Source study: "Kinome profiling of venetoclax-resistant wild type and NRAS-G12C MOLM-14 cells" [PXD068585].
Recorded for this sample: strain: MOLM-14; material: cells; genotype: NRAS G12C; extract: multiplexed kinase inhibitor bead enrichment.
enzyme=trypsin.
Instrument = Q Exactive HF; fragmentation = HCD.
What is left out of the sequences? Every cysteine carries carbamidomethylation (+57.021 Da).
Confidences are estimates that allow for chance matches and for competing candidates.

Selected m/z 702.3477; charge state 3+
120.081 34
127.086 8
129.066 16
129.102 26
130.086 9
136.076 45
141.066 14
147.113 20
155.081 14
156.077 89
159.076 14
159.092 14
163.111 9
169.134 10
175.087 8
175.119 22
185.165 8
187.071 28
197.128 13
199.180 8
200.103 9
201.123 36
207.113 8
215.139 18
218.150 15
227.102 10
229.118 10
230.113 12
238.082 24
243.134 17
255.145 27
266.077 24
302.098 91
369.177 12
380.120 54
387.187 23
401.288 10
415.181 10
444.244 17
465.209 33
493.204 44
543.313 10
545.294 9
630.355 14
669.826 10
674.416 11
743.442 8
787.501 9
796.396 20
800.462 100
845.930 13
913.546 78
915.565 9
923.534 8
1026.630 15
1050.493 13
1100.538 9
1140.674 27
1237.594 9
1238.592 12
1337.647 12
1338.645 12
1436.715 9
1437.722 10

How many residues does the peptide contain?
Length: 19 residues.

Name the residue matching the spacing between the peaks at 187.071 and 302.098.
Here the gap is 115.027, a match for aspartate (D) with its residue mass of 115.027.

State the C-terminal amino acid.
Histidine, H.

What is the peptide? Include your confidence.
1. ADDIVGPVTHEIFENNVVH	near certain, 99%

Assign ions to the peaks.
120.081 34 immonium F
127.086 8 ?
129.066 16 ?
129.102 26 ?
130.086 9 ?
136.076 45 ?
141.066 14 ?
147.113 20 ?
155.081 14 ?
156.077 89 y(1)
159.076 14 a(2)
159.092 14 ?
163.111 9 ?
169.134 10 ?
175.087 8 ?
175.119 22 ?
185.165 8 ?
187.071 28 b(2)
197.128 13 ?
199.180 8 ?
200.103 9 ?
201.123 36 ?
207.113 8 ?
215.139 18 ?
218.150 15 ?
227.102 10 ?
229.118 10 ?
230.113 12 ?
238.082 24 ?
243.134 17 ?
255.145 27 y(2)
266.077 24 ?
302.098 91 b(3)
369.177 12 ?
380.120 54 ?
387.187 23 a(4)
401.288 10 ?
415.181 10 b(4)
444.244 17 ?
465.209 33 ?
493.204 44 ?
543.313 10 ?
545.294 9 ?
630.355 14 ?
669.826 10 y(11)^2
674.416 11 ?
743.442 8 ?
787.501 9 ?
796.396 20 y(14)^2
800.462 100 ?
845.930 13 y(15)^2
913.546 78 ?
915.565 9 ?
923.534 8 ?
1026.630 15 ?
1050.493 13 ?
1100.538 9 y(9)
1140.674 27 ?
1237.594 9 y(10)
1238.592 12 y(10) iso1
1337.647 12 ?
1338.645 12 y(11)
1436.715 9 ?
1437.722 10 y(12)

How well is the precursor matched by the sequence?
Calculated m/z 702.3481 implies an error of -0.6 ppm.

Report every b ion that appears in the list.
b2, b3 and b4.